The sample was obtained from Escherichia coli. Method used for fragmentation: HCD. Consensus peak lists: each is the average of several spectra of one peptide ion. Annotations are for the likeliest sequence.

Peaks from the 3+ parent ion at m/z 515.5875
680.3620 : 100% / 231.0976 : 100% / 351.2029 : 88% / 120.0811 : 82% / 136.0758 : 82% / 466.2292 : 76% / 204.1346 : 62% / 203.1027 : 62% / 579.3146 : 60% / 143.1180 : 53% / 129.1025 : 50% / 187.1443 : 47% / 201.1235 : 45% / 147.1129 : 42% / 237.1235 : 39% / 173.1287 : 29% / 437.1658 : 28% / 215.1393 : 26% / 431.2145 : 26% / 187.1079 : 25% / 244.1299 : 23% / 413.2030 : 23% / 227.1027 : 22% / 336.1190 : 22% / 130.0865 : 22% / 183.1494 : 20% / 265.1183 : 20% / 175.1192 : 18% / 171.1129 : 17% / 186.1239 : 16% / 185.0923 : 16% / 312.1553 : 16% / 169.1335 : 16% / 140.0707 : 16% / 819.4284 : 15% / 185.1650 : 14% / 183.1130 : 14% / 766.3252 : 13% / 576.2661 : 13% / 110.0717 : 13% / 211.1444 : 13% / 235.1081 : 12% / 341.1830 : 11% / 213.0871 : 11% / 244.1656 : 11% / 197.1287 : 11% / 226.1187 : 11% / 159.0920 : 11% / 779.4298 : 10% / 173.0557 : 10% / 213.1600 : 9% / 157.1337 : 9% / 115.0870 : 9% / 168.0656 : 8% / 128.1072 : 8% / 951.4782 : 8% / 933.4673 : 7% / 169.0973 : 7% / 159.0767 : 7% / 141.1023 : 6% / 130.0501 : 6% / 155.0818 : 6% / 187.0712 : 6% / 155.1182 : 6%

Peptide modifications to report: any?
Nope.

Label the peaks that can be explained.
{"147.11": "y1", "204.13": "y2", "351.20": "y3", "466.23": "y4", "579.31": "y5", "680.36": "y6", "779.43": "y7", "951.48": "y9", "231.10": "b2", "431.21": "b4", "766.33": "b7", "129.10": "y1-H2O", "130.09": "y1-NH3", "186.12": "y2-H2O", "187.11": "y2-NH3", "933.47": "y9-H2O", "213.09": "b2-H2O", "312.16": "b3-H2O", "413.20": "b4-H2O", "576.27": "b5-H2O", "203.10": "a2", "173.06": "internal-GD", "173.13": "internal-VT-CO", "183.11": "internal-VT-H2O", "187.14": "internal-TL-CO", "197.13": "internal-TL-H2O", "201.12": "internal-VT", "215.14": "internal-TL", "237.12": "internal-TY-CO", "265.12": "internal-TY", "336.12": "internal-YGD", "437.17": "internal-TYGD", "120.08": "F immonium", "136.08": "Y immonium"}

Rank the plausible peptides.
TEVTYGDVTLDFGK - 0.99